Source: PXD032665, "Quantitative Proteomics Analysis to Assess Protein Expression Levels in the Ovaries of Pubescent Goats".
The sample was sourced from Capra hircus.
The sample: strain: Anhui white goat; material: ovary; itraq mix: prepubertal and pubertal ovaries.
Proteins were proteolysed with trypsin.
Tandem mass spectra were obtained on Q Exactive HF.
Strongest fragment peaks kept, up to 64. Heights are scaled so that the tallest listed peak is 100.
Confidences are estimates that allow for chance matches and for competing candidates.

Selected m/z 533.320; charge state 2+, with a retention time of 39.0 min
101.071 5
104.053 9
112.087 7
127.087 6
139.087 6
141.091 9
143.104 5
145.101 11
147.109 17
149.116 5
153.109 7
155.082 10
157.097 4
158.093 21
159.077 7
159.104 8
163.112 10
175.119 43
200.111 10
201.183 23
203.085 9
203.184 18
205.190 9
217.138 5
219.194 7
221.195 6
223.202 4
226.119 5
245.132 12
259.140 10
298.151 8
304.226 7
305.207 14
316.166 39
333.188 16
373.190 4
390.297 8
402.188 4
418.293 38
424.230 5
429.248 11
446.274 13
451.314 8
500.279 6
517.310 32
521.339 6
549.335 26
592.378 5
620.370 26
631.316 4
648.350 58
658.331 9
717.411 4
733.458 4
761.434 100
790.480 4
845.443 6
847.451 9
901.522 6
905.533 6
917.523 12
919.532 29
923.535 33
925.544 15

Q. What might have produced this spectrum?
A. [iTRAQ8plex]-IMAIGTR, 98%

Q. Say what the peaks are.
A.
* 104.05 = Imm-M
* 112.09 = Imm-R-NH3
* 158.09 = y_1-NH3
* 159.08 = int(GT)
* 175.12 = y_1
* 203.09 = int(MA)
* 259.14 = y_2-NH3
* 316.17 = y_3-NH3
* 333.19 = y_3
* 373.19 = int(MAIG)
* 418.29 = b_1
* 429.25 = y_4-NH3
* 446.27 = y_4
* 500.28 = y_5-NH3
* 517.31 = y_5
* 521.34 = a_2
* 549.34 = b_2
* 592.38 = a_3
* 620.37 = b_3
* 631.32 = y_6-NH3
* 648.35 = y_6
* 733.46 = b_4
* 790.48 = b_5